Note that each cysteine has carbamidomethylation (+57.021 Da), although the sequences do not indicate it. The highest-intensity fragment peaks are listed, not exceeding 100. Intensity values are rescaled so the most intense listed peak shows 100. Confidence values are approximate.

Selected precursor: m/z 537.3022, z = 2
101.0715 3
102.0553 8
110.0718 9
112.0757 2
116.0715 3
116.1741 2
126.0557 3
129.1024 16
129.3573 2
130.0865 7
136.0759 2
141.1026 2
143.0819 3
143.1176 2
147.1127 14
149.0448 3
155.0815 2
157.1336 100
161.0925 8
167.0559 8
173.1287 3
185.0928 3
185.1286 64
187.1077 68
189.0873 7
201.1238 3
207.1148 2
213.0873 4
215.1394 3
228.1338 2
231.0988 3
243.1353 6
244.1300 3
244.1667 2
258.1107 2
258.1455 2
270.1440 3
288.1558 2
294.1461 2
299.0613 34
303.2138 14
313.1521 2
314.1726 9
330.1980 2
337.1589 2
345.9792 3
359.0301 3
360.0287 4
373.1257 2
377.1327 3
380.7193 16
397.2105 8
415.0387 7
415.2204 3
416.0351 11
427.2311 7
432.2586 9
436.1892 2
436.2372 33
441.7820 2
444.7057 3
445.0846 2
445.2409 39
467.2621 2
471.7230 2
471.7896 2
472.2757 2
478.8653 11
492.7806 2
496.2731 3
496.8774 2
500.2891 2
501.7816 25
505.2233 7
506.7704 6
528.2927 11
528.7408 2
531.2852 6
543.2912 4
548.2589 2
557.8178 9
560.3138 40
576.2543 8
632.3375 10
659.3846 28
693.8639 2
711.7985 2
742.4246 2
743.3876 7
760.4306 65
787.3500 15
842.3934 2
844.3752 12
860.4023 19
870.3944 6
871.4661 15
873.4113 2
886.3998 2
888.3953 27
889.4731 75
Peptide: ALETVQERK, 99%
Modifications: none
Formula: C45H80N14O16
Calculated monoisotopic mass: 1072.5877 Da
Precursor mass error: +2.0 ppm
Intensity explained: 62%
Bonds covered: 8 of 8
Residues whose order the peaks leave open: none
Interpreted peaks: 157.1336 = a2, 889.4731 = y7, 760.4306 = y6, 185.1286 = b2, 560.3138 = y4, 445.2409 = y7++, 436.2372 = y7-H2O++, 659.3846 = y5, 501.7816 = y8++, 380.7193 = y6++, 129.1024 = y1-H2O, 871.4661 = y7-H2O, 147.1127 = y1, 303.2138 = y2, 528.2927 = parent-H2O++, 432.2586 = y3, 314.1726 = b3, 102.0553 = immonium E, 397.2105 = b4-H2O, 130.0865 = y1-NH3, 243.1353 = internal-LE, 213.0873 = internal-ET-H2O, 543.2912 = y4-NH3, 415.2204 = b4, 496.2731 = b5-H2O, 215.1394 = internal-LE-CO, 173.1287 = internal-TV-CO, 231.0988 = internal-ET, 101.0715 = immonium Q, 201.1238 = internal-TV, 742.4246 = y6-H2O, 492.7806 = y8-H2O++, 330.1980 = y5++, 258.1107 = internal-QE, 228.1338 = internal-VQ

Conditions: Species sampled: Homo sapiens. Conditions of this sample: material: colorectal tissue, microdissected cells (FFPE); clinical group: normal mucosa. The proteins had been digested by trypsin. Dissociation method: HCD.